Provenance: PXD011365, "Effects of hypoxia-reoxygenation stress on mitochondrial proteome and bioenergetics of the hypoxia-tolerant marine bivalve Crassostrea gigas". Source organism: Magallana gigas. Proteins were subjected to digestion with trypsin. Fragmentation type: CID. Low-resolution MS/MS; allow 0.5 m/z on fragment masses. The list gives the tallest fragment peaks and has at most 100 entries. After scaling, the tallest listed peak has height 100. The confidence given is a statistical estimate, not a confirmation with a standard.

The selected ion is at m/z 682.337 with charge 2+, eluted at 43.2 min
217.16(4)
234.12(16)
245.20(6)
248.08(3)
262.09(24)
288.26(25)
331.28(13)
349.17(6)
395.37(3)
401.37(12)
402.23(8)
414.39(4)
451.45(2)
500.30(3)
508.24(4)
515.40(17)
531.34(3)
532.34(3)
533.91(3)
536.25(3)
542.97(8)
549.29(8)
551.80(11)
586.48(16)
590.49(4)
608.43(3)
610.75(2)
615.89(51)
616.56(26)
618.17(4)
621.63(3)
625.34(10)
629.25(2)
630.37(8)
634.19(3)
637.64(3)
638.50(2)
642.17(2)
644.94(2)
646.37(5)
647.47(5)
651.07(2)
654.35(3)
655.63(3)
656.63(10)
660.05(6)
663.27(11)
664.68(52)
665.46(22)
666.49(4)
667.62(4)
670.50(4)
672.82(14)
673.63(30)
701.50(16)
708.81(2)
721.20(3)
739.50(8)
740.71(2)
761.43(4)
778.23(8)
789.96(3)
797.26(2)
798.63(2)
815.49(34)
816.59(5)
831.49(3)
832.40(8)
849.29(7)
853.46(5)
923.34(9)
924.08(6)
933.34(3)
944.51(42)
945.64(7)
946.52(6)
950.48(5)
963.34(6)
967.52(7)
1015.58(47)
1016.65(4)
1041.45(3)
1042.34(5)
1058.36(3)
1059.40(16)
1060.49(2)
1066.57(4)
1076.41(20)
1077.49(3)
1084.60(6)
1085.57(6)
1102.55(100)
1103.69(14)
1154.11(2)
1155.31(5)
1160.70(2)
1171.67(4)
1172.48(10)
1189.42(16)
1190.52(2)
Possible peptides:
  NFSAENDANILR (prob. 0.99)
Elemental formula: C57H90N18O21 | Theoretical neutral mass: 1362.6528 Da | Explained intensity: 64% | Cleavages seen: 11 of 11 | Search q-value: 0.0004
Peak annotations:
234.12,a2
245.20,b2-NH3
262.09,b2
288.26,y2
331.28,b3-H2O
349.17,b3
401.37,y3
515.40,y4
531.34,b5-H2O
542.97,y10-H2O 2+
549.29,b5
551.80,y10 2+
586.48,y5
616.56,y11-H2O 2+
625.34,y11 2+
646.37,b6-NH3
663.27,b6
673.63,precursor-H2O 2+
701.50,y6
778.23,b7
815.49,y7
816.59,y7 M+1
832.40,b8-NH3
849.29,b8
944.51,y8
945.64,y8 M+1
963.34,b9
1015.58,y9
1016.65,y9 M+1
1059.40,b10-NH3
1060.49,b10-NH3 M+1
1076.41,b10
1077.49,b10 M+1
1084.60,y10-H2O
1085.57,y10-NH3
1102.55,y10
1103.69,y10 M+1
1171.67,b11-H2O
1172.48,b11-NH3
1189.42,b11
1190.52,b11 M+1